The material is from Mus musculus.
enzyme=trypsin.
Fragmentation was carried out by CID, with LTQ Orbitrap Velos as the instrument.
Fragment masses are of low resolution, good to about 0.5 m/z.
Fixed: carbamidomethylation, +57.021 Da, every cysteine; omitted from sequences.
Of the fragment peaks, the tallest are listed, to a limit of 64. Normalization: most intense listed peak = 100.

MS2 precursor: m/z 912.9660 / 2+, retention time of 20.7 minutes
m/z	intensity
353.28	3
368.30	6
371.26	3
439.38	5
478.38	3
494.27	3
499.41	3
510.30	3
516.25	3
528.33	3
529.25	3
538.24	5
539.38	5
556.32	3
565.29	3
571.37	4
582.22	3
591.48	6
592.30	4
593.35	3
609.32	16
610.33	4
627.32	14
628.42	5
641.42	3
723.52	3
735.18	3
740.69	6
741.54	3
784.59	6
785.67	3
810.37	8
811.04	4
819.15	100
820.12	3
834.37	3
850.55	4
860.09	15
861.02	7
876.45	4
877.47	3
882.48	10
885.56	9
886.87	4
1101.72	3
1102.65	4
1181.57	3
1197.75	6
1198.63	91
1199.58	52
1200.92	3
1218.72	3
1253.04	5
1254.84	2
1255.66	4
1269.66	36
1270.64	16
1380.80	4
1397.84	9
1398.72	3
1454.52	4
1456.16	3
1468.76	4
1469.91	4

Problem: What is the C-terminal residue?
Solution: Lysine (K).

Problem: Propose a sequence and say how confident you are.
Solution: TSPAAQAPSETGGVSLSEK(+8) (0.99)

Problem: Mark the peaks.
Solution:
- 353.28: y3-H2O
- 371.26: y3
- 528.33: a6
- 538.24: b6-H2O
- 556.32: b6
- 571.37: y5
- 609.32: b7-H2O
- 627.32: b7
- 628.42: b7 M+1
- 784.59: y8
- 785.67: y8 M+1
- 810.37: y17-H2O^2+ or y17-NH3^2+
- 819.15: y17^2+
- 885.56: y9
- 1101.72: y11
- 1181.57: y12-NH3
- 1198.63: y12
- 1199.58: y12 M+1
- 1269.66: y13
- 1270.64: y13 M+1
- 1380.80: y14-NH3
- 1397.84: y14
- 1398.72: y14 M+1
- 1468.76: y15
- 1469.91: y15 M+1